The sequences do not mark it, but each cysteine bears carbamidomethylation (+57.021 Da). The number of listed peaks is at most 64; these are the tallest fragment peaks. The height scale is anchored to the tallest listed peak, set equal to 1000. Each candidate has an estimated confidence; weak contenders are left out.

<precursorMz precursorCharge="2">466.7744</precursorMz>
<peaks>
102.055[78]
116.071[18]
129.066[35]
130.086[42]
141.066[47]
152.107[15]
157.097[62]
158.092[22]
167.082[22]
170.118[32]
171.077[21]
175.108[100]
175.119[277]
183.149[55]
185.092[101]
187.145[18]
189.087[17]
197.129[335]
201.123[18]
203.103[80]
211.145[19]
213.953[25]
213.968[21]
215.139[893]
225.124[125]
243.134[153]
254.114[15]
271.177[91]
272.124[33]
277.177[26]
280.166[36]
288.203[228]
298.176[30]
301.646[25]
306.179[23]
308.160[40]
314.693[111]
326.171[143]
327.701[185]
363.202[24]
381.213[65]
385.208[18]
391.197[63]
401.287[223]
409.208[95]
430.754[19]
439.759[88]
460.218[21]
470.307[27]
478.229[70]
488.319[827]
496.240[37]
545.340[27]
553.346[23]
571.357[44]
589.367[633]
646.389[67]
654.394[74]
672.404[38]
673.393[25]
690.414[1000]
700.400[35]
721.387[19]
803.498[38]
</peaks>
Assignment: ELTTSILR
ID confidence: 99%
Mods: none
Theoretical neutral mass: 931.5338 Da
Matched intensity: 72%
Bond coverage: 7 of 7
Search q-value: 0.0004
Order taken from the database: none
Annotation:
| m/z | ion |
|---|---|
| 102.055 | a1 |
| 158.092 | y1-NH3 |
| 171.077 | int(TS-H2O) |
| 175.108 | int(TT-CO) |
| 175.119 | y1 |
| 185.092 | int(TT-H2O) |
| 189.087 | int(TS) |
| 201.123 | int(SI) |
| 203.103 | int(TT) |
| 215.139 | a2 |
| 225.124 | b2-H2O |
| 243.134 | b2 |
| 271.177 | y2-NH3 |
| 288.203 | y2 |
| 326.171 | b3-H2O |
| 401.287 | y3 |
| 470.307 | y4-H2O |
| 488.319 | y4 |
| 571.357 | y5-H2O |
| 589.367 | y5 |
| 672.404 | y6-H2O |
| 673.393 | y6-NH3 |
| 690.414 | y6 |
| 803.498 | y7 |

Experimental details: Source organism: Xenopus laevis. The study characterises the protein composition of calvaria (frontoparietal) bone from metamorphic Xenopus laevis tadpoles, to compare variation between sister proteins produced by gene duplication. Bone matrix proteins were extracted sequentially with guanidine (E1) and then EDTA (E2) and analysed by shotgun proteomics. Experimental condition: material: calvaria bone (frontoparietal); time: stage NF60 (metamorphic tadpole). Digestion enzyme: trypsin. Note that the data were acquired on Q Exactive HF-X with HCD fragmentation.